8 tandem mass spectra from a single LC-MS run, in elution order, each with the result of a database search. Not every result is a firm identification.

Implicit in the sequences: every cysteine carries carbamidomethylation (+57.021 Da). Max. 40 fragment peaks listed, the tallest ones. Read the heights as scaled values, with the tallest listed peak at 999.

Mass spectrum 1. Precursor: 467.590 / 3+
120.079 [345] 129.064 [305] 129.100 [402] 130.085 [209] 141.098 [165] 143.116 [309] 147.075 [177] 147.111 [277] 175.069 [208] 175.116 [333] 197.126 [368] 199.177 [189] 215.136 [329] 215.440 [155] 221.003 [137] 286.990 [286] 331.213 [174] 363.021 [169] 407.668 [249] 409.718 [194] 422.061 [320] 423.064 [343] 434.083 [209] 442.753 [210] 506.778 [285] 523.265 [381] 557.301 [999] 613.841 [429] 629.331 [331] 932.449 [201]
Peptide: SSLTQVRPVSGGGR
Probability correct: 90%
Mods: none
Molecular formula: C57H101N21O20
Assignments: [(175.116, "y1+"), (629.331, "y7+"), (442.753, "y9++"), (506.778, "y10++"), (557.301, "y11++"), (613.841, "y12++"), (175.069, "b2+"), (147.075, "a2+")]

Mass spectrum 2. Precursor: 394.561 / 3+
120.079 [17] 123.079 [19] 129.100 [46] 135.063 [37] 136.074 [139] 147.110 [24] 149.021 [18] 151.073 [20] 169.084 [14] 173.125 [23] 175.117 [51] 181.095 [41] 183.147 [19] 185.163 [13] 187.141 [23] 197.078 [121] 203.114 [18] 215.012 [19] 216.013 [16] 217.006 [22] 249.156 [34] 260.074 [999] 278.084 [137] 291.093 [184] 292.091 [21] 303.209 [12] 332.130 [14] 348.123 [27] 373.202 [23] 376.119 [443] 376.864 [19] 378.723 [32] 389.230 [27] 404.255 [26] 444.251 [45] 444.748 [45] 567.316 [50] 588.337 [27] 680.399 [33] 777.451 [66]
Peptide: LYQPLYTKR
Probability correct: 99%
Mods: none
Molecular formula: C56H88N14O14
Assignments: [(175.117, "y1+"), (303.209, "y2+"), (404.255, "y3+"), (567.316, "y4+"), (680.399, "y5+"), (777.451, "y6+"), (389.230, "y6++"), (444.251, "y7-H2O++"), (444.748, "y7-NH3++"), (249.156, "a2+"), (136.074, "Imm-Y")]

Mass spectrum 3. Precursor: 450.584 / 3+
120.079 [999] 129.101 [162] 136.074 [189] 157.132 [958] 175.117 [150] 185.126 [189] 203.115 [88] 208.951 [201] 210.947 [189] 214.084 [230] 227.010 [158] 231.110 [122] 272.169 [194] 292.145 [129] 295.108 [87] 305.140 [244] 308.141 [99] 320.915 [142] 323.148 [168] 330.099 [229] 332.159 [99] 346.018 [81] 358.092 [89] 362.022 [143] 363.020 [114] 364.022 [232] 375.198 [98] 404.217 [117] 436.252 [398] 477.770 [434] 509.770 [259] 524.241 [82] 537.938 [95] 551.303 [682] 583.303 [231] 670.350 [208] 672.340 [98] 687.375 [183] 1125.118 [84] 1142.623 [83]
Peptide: AIFM[Oxidation]AISATRPR
Probability correct: 90%
Mods: oxidation on M4
Molecular formula: C59H100N18O16S
Assignments: [(175.117, "y1+"), (272.169, "y2+"), (687.375, "y6+"), (436.252, "y8++"), (509.770, "y9++"), (583.303, "y10++"), (185.126, "b2+"), (670.350, "y6-NH3+"), (477.770, "y9-CH4SO++"), (551.303, "y10-CH4SO++"), (157.132, "a2+"), (295.108, "internal-FM[Oxidation]"), (332.159, "internal-M[Oxidation]AI"), (120.079, "Imm-F")]

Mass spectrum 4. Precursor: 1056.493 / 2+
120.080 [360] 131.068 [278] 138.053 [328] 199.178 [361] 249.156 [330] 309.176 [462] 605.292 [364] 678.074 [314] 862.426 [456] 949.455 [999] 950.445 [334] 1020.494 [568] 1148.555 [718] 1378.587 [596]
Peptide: IYGGTELDDGAASGTVGGQTSR
Probability correct: 60%
Other possibilities: anything else - 40%
Assignments: [(605.292, "y6+"), (862.426, "y9+"), (949.455, "y10+"), (1020.494, "y11+"), (1148.555, "y13+"), (249.156, "a2+")]

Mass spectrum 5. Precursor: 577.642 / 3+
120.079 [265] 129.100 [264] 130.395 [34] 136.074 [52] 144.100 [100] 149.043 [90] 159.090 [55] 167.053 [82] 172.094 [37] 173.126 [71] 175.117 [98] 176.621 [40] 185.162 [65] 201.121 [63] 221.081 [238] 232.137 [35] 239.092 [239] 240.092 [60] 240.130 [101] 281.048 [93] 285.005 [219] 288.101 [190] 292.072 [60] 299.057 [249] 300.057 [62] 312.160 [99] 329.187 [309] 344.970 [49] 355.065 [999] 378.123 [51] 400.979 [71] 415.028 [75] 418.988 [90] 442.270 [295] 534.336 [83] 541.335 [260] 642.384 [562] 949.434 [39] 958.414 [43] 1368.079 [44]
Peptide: EKLEASGCTLTVLPGR
Probability correct: 90%
Mods: only the fixed ones
Molecular formula: C73H127N21O25S
Assignments: [(175.117, "y1+"), (232.137, "y2+"), (329.187, "y3+"), (442.270, "y4+"), (541.335, "y5+"), (642.384, "y6+"), (312.160, "y3-NH3+"), (240.130, "b2-H2O+"), (958.414, "b9-H2O+")]

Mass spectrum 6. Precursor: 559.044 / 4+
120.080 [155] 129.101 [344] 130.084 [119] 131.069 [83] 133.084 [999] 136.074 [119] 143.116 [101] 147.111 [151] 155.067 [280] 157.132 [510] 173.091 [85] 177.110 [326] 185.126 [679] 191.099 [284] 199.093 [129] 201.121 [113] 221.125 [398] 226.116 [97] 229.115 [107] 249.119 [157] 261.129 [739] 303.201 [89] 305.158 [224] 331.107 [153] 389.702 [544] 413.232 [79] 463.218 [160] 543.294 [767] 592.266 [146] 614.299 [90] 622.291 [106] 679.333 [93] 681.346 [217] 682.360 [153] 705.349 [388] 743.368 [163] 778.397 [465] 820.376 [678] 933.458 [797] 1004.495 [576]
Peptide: KSEMPAVKNEELVPGATFTGK
Probability correct: 90%
Mods: none
Molecular formula: C98H161N25O32S
Assignments: [(147.111, "y1+"), (681.346, "y7+"), (778.397, "y8+"), (389.702, "y8++"), (173.091, "b3++"), (743.368, "b7+"), (622.291, "b11++"), (129.101, "y1-H2O+"), (130.084, "y1-NH3+"), (120.080, "Imm-F")]

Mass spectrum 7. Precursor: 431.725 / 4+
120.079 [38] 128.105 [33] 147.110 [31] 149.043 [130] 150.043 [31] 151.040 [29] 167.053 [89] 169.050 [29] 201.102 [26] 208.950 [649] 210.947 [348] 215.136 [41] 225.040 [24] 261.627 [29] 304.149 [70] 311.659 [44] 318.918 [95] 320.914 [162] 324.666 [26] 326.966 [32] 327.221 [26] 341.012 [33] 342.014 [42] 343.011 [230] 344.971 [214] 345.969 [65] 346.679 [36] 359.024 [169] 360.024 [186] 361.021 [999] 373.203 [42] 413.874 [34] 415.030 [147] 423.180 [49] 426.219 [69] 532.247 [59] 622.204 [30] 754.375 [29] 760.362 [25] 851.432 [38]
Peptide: M[Oxidation]REVVELPMLHPEK
Probability correct: 90%
Mods: oxidation on M1
Molecular formula: C75H126N20O22S2
Protein: 26S proteasome regulatory subunit 7 homolog A (RPT1A, Q9SSB5)
Assignments: [(147.110, "y1+"), (373.203, "y3+"), (754.375, "y6+"), (851.432, "y7+"), (426.219, "y7++"), (532.247, "b4+"), (760.362, "b6+")]

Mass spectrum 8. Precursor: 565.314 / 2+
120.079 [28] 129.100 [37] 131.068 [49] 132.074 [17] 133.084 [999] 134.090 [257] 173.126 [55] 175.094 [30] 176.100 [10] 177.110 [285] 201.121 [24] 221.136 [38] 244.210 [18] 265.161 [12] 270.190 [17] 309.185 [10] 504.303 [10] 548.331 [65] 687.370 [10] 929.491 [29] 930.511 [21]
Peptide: TVELDAVLGGR
Probability correct: 60%
Other possibilities: anything else - 40%
Assignments: [(687.370, "y7+"), (929.491, "y9+"), (201.121, "b2+"), (173.126, "a2+")]

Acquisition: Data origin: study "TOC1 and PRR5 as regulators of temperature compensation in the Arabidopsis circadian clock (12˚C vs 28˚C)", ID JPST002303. Sample origin: Arabidopsis thaliana. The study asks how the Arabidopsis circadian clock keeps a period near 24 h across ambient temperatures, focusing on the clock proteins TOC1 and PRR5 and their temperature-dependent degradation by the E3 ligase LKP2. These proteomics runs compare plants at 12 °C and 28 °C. The proteins had been digested by trypsin. Acquisition details: instrument Orbitrap Exploris 480, fragmentation HCD.